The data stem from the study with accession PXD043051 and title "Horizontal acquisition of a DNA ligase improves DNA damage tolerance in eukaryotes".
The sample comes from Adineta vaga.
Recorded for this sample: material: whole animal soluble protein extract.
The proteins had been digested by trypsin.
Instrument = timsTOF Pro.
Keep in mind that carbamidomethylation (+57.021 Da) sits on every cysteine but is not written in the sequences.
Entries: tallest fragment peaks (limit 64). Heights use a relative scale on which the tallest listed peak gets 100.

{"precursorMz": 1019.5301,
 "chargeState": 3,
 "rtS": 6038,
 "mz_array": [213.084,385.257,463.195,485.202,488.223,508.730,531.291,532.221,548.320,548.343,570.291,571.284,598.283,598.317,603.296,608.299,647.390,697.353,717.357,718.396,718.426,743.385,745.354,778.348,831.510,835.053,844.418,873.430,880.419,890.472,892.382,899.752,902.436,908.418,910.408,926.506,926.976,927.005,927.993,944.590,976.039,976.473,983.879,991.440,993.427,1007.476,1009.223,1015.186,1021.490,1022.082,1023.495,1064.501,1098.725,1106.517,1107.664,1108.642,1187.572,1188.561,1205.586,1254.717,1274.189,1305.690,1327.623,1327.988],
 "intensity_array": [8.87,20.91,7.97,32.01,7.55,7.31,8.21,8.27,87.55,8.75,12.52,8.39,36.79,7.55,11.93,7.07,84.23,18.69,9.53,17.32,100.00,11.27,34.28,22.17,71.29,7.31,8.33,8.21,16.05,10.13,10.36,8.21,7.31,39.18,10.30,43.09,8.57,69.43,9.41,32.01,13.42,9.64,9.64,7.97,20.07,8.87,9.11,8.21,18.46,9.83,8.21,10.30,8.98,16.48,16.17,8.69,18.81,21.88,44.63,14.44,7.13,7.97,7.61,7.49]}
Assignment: WFESVENTIVPTGNDIFYLIAVYPIR 99%
PTMs: none | Mass error: -0.3 ppm | Cleavages seen: 14 of 25 | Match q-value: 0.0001 | Source protein: TPR repeat containing protein-like protein (B3G4D9) | Protein positions: 120-145 | Residues the ladder does not order: W1-E3, S4-E6, P11-I16, P24-R26
Explained peaks: 385.257 y3+; 463.195 b3+; 485.202 internal-PTGND; 531.291 y4-NH3+; 532.221 b4-H2O+; 548.320 y4+; 598.283 internal-PTGNDI; 647.390 y5+; 718.426 y6+; 778.348 b6+; 831.510 y7+; 892.382 b7+; 926.506 y16++; 927.005 y16++ isotope; 944.590 y8+; 976.039 y17++; 993.427 b8+; 1106.517 b9+; 1107.664 y9+; 1187.572 b10-H2O+; 1188.561 b10-NH3+; 1205.586 b10+; 1254.717 y10+